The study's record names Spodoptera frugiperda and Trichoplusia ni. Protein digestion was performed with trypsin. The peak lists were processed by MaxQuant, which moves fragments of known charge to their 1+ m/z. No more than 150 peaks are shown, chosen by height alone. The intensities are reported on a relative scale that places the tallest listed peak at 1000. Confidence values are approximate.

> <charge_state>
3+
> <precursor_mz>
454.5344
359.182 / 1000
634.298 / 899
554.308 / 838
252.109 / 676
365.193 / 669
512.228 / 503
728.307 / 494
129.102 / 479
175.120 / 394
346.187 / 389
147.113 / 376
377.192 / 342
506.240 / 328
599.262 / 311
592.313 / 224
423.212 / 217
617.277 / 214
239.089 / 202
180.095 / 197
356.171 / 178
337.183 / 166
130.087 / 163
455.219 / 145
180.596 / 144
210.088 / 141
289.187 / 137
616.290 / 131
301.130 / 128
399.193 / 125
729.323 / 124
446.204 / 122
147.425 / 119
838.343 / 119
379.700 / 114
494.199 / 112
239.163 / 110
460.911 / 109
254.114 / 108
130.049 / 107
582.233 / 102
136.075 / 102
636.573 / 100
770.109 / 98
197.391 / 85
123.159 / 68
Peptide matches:
* NHLM(ox)SEQEW(ox)R: highly likely, 90%
Molecular formula: C56H84N18O20S
Theoretical neutral mass: 1360.5830 Da
Error: -1.2 ppm
Cleavages seen: 8 of 9
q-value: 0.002
Neutral mass: 1360.581 Da
Order not fixed by the main ion series: N1-H2
Peak labels: 175.12 = y1+; 252.11 = b2+; 359.18 = y2-H2O+; 365.19 = b3+; 377.19 = y2+; 506.24 = y3+; 512.23 = b4+; 582.23 = b5-NH3+; 599.26 = b5+; 616.29 = y4-H2O+; 617.28 = y4-NH3+; 634.30 = y4+; 728.31 = b6+; 838.34 = b7-H2O+